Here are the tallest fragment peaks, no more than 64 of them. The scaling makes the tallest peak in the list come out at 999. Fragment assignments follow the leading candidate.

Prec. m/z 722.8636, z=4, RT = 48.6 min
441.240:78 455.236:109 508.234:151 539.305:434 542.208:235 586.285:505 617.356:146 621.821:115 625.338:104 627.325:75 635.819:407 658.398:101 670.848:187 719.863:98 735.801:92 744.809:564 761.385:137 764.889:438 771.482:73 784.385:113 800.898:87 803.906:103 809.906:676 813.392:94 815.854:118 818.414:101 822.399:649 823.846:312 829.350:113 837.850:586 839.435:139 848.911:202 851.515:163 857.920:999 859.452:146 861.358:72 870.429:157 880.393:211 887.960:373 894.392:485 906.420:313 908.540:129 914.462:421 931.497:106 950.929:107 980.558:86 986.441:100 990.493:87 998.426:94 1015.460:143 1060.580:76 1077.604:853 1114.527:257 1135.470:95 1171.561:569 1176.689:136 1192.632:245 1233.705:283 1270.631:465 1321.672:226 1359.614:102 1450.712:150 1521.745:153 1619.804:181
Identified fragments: {"455.236": "b7 2+", "539.305": "y9 2+", "542.208": "int. PAEED", "586.285": "b9 2+", "625.338": "b5", "635.819": "b10 2+", "719.863": "b12 2+", "761.385": "y13 2+", "784.385": "b13 2+", "800.898": "y14-H2O 2+", "809.906": "y14 2+", "848.911": "b14 2+", "851.515": "y7", "906.420": "b15 2+", "980.558": "y8", "990.493": "y17 2+", "1060.580": "y9-NH3", "1077.604": "y9", "1171.561": "b9", "1192.632": "y10", "1270.631": "b10", "1321.672": "y11", "1450.712": "y12", "1521.745": "y13"}
Sequences that fit:
* RKPQDHFFDVPAEEDPEVH(cam)LGQLK: very low, 30%
Observed mass: 2887.425 Da

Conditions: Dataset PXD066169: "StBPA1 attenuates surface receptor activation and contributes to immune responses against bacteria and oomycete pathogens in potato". The sample is from Solanum tuberosum. The study examines how the potato immune regulator StBPA1 controls pattern-recognition receptor signalling and resistance to bacterial wilt and late blight. This run is an in vitro kinase assay in which recombinant GST-StBPA was incubated with the MBP-StBAK1 kinase domain, and phosphorylation sites on StBPA were mapped by LC-MS/MS. GST-StBPA incubated with MBP-StBAK1 kinase domain (30°C, 40 min); FASP digestion with DTT/IAM and trypsin; nanoAcquity nanoLC on a C18 column with a 65 min gradient; Q Exactive, data-dependent top-10 MS/MS. Recorded for this sample: material: recombinant protein (GST-StBPA) in vitro kinase reaction; treatment: MBP-StBAK1 kinase domain. The proteins were cleaved with trypsin. Source instrument: Q Exactive.